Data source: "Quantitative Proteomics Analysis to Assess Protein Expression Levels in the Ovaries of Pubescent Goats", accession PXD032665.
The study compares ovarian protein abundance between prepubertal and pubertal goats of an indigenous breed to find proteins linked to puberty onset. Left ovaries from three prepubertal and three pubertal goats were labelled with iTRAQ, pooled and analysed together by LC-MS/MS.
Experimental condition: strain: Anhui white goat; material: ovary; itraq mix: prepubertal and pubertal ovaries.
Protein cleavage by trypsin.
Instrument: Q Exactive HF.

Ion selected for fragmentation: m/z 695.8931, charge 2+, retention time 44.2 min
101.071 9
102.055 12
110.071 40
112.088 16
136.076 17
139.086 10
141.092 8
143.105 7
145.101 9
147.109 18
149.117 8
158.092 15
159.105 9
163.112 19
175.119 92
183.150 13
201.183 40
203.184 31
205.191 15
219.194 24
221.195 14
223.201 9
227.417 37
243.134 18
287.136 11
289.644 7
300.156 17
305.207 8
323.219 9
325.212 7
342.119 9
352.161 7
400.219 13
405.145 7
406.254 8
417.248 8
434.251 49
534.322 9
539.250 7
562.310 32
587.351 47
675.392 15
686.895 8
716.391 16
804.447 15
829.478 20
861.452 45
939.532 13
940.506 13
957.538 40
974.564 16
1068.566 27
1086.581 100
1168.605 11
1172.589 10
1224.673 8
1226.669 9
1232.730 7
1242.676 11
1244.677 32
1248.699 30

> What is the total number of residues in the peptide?
Number of residues: 9.

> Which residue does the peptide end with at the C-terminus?
The residue is arginine (R).

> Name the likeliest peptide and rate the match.
[iTRAQ8plex]-EQLEGLLER (99%)

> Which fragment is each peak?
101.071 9 Imm-Q
102.055 12 Imm-E
110.071 40 ?
112.088 16 Imm-R-NH3
136.076 17 ?
139.086 10 ?
141.092 8 ?
143.105 7 ?
145.101 9 ?
147.109 18 ?
149.117 8 ?
158.092 15 y1-NH3
159.105 9 ?
163.112 19 ?
175.119 92 y1
183.150 13 ?
201.183 40 ?
203.184 31 ?
205.191 15 ?
219.194 24 ?
221.195 14 ?
223.201 9 ?
227.417 37 ?
243.134 18 internal LE
287.136 11 y2-NH3
289.644 7 ?
300.156 17 internal LEG
305.207 8 ?
323.219 9 ?
325.212 7 ?
342.119 9 ?
352.161 7 ?
400.219 13 y3-NH3
405.145 7 ?
406.254 8 a1
417.248 8 y3
434.251 49 b1
534.322 9 a2
539.250 7 ?
562.310 32 b2
587.351 47 y5
675.392 15 b3
686.895 8 p-H2O++
716.391 16 y6
804.447 15 b4
829.478 20 y7
861.452 45 b5
939.532 13 y8-H2O
940.506 13 y8-NH3
957.538 40 y8
974.564 16 b6
1068.566 27 ?
1086.581 100 ?
1168.605 11 ?
1172.589 10 ?
1224.673 8 ?
1226.669 9 ?
1232.730 7 ?
1242.676 11 ?
1244.677 32 ?
1248.699 30 ?

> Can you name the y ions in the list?
y1, y3, y5, y6, y7 and y8.

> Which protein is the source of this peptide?
Pre-mRNA-splicing factor ATP-dependent RNA helicase DHX16 (DHX16, A0A452EGI5), residues 933 to 941; number of other genes with the same peptide: 2.

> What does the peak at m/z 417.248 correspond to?
The ion y3 gives the peak at m/z 417.248; it corresponds to the last 3 residues (LER), charge 1+.

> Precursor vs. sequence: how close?
Theory gives m/z 695.8958; the error is then -3.9 ppm.